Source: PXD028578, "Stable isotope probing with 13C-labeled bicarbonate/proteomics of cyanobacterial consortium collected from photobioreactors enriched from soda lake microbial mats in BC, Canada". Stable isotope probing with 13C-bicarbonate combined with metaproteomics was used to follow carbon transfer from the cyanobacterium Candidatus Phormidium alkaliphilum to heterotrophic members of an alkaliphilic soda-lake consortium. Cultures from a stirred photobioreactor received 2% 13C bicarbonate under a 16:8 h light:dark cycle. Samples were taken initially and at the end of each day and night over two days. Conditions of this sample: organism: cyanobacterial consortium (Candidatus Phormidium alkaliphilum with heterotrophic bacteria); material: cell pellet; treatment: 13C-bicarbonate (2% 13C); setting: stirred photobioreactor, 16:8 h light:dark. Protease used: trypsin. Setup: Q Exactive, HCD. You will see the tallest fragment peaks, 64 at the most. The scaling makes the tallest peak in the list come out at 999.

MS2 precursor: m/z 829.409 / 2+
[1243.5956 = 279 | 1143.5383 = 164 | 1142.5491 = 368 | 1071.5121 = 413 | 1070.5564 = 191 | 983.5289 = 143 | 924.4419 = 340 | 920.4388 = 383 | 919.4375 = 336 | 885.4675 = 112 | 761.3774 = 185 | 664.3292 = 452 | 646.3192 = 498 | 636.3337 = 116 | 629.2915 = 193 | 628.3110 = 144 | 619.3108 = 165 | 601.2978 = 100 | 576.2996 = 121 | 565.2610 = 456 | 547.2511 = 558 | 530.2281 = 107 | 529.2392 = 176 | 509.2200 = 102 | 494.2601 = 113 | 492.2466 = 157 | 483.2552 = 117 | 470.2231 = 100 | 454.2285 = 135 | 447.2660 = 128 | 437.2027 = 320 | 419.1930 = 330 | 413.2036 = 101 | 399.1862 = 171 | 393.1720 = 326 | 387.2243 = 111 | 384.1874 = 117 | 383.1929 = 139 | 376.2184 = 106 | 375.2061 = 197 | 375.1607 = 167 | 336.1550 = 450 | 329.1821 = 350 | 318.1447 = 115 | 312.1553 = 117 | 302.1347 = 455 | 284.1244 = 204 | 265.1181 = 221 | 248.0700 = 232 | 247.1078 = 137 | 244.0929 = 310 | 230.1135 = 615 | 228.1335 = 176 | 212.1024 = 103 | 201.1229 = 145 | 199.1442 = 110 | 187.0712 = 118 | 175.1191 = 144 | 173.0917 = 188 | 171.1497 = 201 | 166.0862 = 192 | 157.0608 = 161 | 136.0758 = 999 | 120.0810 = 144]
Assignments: 376.2184 is y3 +TQK, 576.2996 is y5 +EA, 761.3774 is y7 +NA, 924.4419 is y8 +Y, 1071.5121 is y9 +F, 1142.5491 is y10 +A, 1243.5956 is y11 +T, 302.1347 is b3 +VSD, 284.1244 is b3-H2O, 120.0810 is imm. F, 136.0758 is imm. Y
What it could be: {"VSDLTAFYNAEATQK": "99%"}
Modifications: none
Formula: C73H112N18O26
Share of listed intensity explained: 24%
Backbone bonds with an ion: 8 of 14
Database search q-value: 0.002